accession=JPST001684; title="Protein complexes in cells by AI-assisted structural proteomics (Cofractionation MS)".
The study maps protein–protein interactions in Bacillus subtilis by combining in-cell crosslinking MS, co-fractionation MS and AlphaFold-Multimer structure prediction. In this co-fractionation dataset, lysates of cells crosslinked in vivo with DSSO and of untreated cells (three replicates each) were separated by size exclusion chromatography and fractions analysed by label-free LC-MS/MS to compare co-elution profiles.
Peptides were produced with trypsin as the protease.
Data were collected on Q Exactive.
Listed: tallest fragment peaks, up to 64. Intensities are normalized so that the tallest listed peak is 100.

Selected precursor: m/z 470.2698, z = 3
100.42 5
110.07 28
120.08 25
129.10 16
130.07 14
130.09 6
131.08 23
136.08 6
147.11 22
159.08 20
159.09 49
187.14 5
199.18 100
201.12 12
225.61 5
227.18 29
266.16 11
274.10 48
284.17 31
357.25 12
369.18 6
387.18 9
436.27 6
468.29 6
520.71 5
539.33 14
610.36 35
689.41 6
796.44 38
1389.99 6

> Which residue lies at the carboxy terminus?
Lysine [K].

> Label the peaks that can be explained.
y1 (147.11), y2 (284.17), y4 (468.29), y5 (539.33), y6 (610.36), y7 (796.44), b2 (227.18), y1-H2O (129.10), y1-NH3 (130.09), y2-H2O (266.16), a2 (199.18), int SA-CO (131.08), int SA (159.08), int LS (201.12), int SAD (274.10), int LSAD (387.18), imm. H (110.07), imm. W (159.09)

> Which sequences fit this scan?
LLSADLWAAALHK, 99%